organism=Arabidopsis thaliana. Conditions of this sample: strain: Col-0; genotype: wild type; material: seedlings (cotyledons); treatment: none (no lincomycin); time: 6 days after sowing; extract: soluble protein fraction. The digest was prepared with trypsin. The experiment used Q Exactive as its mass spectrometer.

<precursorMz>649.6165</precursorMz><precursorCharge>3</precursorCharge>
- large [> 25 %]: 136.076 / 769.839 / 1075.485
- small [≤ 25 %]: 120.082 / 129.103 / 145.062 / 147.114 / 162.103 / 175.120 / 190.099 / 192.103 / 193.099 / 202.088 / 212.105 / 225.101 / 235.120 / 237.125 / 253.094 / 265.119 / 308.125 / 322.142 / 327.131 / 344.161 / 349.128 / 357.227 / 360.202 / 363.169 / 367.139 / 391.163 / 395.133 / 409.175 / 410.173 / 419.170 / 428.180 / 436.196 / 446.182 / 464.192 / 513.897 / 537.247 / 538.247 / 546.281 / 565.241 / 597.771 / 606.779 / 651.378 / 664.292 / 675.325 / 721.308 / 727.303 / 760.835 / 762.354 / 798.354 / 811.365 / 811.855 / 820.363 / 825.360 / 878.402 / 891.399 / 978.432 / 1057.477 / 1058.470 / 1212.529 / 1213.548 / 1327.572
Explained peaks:
- imm. Y, 136.08
- b2, 145.06
- y1, 175.12
- int PN, 212.11
- int DH-CO, 225.10
- int HP, 235.12
- int YT-CO, 237.13
- int DH, 253.09
- int YT, 265.12
- b3, 308.13
- int GYT, 322.14
- int PND, 327.13
- y3, 360.20
- int NDH, 367.14
- b4-H2O, 391.16
- b4, 409.18
- int TPND, 428.18
- int PNDH, 464.19
- y9^2, 538.25
- y4, 546.28
- y10-H2O^2, 597.77
- y10^2, 606.78
- y11^2, 664.29
- y5, 675.33
- y12^2, 721.31
- y13-H2O^2, 760.84
- y6, 762.35
- y13^2, 769.84
- y14-H2O^2, 811.37
- y14-NH3^2, 811.86
- y14^2, 820.36
- y7, 891.40
- y8, 978.43
- y9-H2O, 1057.48
- y9-NH3, 1058.47
- y9, 1075.49
- y11, 1327.57
Interpretation: SGYTPNDHPSESEWNAR
Probability correct: 99%
Alternative assignments: nothing close
Modifications: none; Formula: C82H115N25O31; Monoisotopic mass: 1945.8191 Da; Error: +4.4 ppm; Cleavages seen: 14 of 16; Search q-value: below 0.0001